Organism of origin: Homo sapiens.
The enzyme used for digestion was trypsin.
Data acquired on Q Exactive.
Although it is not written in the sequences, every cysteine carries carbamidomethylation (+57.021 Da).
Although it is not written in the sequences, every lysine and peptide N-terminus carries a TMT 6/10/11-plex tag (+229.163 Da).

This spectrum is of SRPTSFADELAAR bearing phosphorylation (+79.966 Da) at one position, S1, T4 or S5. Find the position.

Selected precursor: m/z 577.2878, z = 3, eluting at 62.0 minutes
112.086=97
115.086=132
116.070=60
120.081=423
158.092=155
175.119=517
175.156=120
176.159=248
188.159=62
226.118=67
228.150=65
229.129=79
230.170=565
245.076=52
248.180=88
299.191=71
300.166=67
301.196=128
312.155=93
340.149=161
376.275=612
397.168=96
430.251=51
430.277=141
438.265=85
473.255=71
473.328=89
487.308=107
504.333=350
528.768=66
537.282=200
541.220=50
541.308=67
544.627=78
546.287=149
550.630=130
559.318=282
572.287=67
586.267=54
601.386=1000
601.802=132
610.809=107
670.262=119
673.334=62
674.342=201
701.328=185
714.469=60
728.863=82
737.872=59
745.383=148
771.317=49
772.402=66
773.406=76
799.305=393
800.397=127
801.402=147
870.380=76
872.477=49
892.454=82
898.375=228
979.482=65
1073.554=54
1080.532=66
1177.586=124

b1 at 397.168, y10 at 1080.532 and y11 at 1177.586 will fit S1 but will not fit T4. Placement on S1 fits b1 at 397.168, y10 at 1080.532 and y11 at 1177.586; placement on S5 does not. S1 bears the modification, and the peptide is S(ph)RPTSFADELAAR.

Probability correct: 99%
What each peak is:
* 230.170 = intact tag
* 175.119 = y1
* 120.081 = F immonium
* 559.318 = y5
* 674.342 = y6
* 537.282 = b8-H3PO4^2+
* 158.092 = y1-NH3
* 745.383 = y7
* 430.277 = y4
* 601.802 = b9-H3PO4^2+
* 1177.586 = y11
* 112.086 = R-NH3 immonium
* 397.168 = b1
* 892.454 = y8
* 229.129 = y2-NH3
* 544.627 = p-H3PO4^3+
* 541.308 = y5-H2O
* 300.166 = y3-NH3
* 1080.532 = y10
* 228.150 = b2-H3PO4^2+
* 979.482 = y9
* 586.267 = b8^2+
* 1073.554 = b8-H3PO4